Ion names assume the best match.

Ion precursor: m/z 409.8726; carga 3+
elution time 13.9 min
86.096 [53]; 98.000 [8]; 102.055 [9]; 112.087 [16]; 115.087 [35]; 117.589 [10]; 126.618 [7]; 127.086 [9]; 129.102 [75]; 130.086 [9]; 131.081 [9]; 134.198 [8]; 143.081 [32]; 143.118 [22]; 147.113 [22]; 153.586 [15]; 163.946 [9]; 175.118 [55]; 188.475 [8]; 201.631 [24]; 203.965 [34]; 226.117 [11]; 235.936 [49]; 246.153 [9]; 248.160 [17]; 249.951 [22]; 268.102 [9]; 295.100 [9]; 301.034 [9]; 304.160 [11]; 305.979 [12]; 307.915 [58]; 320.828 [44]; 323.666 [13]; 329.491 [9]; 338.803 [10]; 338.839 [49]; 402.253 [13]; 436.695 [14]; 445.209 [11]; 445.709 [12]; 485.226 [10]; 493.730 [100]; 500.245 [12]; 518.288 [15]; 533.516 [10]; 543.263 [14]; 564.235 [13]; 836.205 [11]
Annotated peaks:
ion	m/z
y(1) +R	175.12
y(3) +AR	402.25
y(3)(2+)	201.63
y(5)(2+) +ED	323.67
y(7)(2+) +NE	445.21
y(8)(2+) +P	493.73
y(8)(3+)	329.49
y(9)(2+) +V	543.26
b(2) +AA	143.08
y(7)-17(2+)	436.70
y(8)-17(2+)	485.23
a(2)	115.09
immonium E	102.06
immonium R-17	112.09
y(7)(2+) M+1	445.71
Candidates, best first:
- AAVPNEEDARR - 0.99
Bond coverage: 6 of 10 | Protein match: DUF255 domain-containing protein (NITMOv2_2100, A0A0K2GD45) | Residues: 343-353 | Organism: Nitrospira moscoviensis

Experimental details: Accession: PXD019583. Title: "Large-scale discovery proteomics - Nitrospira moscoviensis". In terms of species, the sample is from Nitrospira moscoviensis. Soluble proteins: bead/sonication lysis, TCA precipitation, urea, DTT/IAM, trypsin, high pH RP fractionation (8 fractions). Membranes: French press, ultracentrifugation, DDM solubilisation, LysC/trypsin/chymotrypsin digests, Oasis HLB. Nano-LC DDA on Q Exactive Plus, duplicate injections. Conditions of this sample: run type: fraction series; strain: M-1; genome: NZ_CP011801.1; material: cells; medium: NOB mineral salts medium with nitrite; setting: membrane bioreactor, steady state; extract: soluble protein fraction, high pH reversed-phase fractionated; fraction: high pH fraction 1. Digested with trypsin.